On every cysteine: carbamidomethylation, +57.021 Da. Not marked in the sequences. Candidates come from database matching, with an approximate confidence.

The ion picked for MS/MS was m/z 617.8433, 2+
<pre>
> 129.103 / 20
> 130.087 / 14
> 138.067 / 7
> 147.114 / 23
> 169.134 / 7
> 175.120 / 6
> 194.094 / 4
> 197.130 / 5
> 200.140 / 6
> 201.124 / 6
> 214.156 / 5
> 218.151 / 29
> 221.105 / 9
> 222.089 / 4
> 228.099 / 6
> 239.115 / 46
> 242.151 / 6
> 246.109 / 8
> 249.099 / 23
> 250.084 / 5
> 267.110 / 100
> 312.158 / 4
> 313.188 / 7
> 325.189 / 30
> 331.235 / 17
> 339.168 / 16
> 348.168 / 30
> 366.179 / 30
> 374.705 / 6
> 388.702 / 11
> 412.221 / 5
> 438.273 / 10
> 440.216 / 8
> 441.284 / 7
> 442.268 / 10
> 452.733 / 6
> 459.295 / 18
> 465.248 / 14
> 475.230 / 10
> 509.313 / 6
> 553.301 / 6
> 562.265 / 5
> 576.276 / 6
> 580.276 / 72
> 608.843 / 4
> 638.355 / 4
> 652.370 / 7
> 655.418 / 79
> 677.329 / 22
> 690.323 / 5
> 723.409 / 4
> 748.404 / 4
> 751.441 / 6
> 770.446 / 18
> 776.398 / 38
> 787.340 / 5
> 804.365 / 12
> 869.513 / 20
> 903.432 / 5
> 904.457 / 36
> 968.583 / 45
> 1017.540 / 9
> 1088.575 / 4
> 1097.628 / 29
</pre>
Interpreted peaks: y1 at 147.11, y2 at 218.15, y3 at 331.24, y4 at 459.30, y6 at 655.42, y7 at 770.45, y8 at 869.51, y9 at 968.58, y10 at 1097.63, b2 at 267.11, b3 at 366.18, b4 at 465.25, b5 at 580.28, b6 at 677.33, b6^2 at 339.17, b7 at 776.40, b7^2 at 388.70, b8 at 904.46, b8^2 at 452.73, b9 at 1017.54, b10 at 1088.58, y1-18 at 129.10, y1-17 at 130.09, y2-18 at 200.14, y2-17 at 201.12, y4-18 at 441.28, y4-17 at 442.27, b2-18 at 249.10, b3-18 at 348.17, b5-18 at 562.27, a2 at 239.12, a7 at 748.40, precursor-18^2 at 608.84, internal PV-28 at 169.13, internal PV at 197.13, internal QL-28 at 214.16, internal QL at 242.15, internal VDP at 312.16, internal QLA at 313.19, internal PVQ at 325.19, internal PVQL at 438.27, internal DPVQ at 440.22, internal PVQLA at 509.31
Peptide: HEVVDPVQLAK
Reliability: 0.99
Alternative assignments: n/a
Mods: none
Monoisotopic mass: 1233.6717 Da
Precursor error: +0.3 ppm
Explained intensity: 87%
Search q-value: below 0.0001
Protein's organism: Trichoplusia ni
Measured neutral mass: 1233.672 Da

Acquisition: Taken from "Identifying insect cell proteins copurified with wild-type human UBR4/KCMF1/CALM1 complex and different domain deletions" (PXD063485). The specimen is from Trichoplusia ni. The sample: strain: High Five cells; material: purified recombinant human UBR4/KCMF1/CALM1 complex with copurified insect proteins; extract: HisTrap affinity and size-exclusion purification. Digestion of the proteins employed trypsin. MS2 spectra: HCD, acquired on Orbitrap Exploris 480.